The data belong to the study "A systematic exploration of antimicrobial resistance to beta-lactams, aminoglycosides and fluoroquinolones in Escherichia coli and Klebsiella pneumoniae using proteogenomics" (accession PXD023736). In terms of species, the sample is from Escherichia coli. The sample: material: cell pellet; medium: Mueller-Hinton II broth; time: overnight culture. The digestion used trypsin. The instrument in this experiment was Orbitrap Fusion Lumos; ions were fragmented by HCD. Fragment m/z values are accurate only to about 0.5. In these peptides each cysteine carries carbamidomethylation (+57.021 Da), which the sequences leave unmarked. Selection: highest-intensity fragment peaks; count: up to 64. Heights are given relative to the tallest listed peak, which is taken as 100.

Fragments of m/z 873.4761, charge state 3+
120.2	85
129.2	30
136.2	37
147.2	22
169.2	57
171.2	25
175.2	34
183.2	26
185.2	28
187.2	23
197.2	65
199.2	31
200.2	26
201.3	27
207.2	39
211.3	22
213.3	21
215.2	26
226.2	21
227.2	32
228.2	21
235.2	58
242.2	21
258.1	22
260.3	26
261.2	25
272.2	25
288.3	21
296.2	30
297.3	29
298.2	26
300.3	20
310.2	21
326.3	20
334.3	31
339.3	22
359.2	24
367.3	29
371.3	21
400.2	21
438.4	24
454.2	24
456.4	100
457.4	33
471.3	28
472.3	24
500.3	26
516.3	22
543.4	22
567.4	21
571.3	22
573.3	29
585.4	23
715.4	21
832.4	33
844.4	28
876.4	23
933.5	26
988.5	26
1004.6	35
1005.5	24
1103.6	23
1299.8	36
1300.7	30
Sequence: SFVAQGVDAIFIAPVVATGW[+3.9949]EPVLK
Certainty: high, 85%
Also possible: none
Intensity explained: 43%
Bonds covered: 13 of 24
Measured neutral mass: 2617.406 Da
Ions assigned:
* 120.2 = imm(F)
* 129.2 = y1-H2O
* 147.2 = y1
* 207.2 = a2
* 235.2 = b2
* 242.2 = y2-H2O
* 260.3 = y2
* 334.3 = b3
* 359.2 = y3
* 438.4 = y4-H2O or b9^2+
* 456.4 = y4
* 457.4 = y4 isotope
* 516.3 = b5-NH3
* 567.4 = y5-H2O
* 573.3 = b6-NH3
* 585.4 = y5
* 832.4 = y7
* 933.5 = y8
* 988.5 = b10
* 1004.6 = y9
* 1005.5 = y9 isotope
* 1103.6 = y10
* 1299.8 = y12
* 1300.7 = y12 isotope